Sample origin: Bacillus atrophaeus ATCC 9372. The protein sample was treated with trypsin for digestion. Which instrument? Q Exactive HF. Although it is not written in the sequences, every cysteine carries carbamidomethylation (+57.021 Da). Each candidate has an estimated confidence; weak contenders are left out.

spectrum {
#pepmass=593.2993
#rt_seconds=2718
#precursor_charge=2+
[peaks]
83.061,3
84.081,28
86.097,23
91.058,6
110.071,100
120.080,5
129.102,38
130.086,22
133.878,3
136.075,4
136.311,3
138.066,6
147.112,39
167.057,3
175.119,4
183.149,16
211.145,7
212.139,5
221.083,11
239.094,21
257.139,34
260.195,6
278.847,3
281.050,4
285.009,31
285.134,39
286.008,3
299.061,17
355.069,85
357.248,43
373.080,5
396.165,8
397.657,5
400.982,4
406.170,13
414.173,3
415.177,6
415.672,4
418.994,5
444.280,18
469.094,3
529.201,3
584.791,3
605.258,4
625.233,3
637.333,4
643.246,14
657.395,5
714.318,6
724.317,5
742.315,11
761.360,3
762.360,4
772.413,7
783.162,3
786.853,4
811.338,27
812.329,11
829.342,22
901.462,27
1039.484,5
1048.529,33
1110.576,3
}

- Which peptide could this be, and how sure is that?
  HFEDNVSPIK [confident, 99%]

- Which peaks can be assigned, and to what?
  147.11 y1
260.20 y2
357.25 y3
444.28 y4
657.40 y6
772.41 y7
901.46 y8
1048.53 y9
285.13 b2
414.17 b3
529.20 b4
643.25 b5
742.32 b6
829.34 b7
415.18 b7++
1039.48 b9
129.10 y1-H2O
130.09 y1-NH3
396.17 b3-H2O
625.23 b5-H2O
811.34 b7-H2O
812.33 b7-NH3
406.17 b7-H2O++
257.14 a2
714.32 a6
584.79 p-NH3++
183.15 PI-CO internal
211.15 PI internal
84.08 imm. K-NH3
86.10 imm. L/I
110.07 imm. H
120.08 imm. F

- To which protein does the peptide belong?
  Excinuclease (BATR1942_14240, A0ABM5M0R0), residues 72 to 81.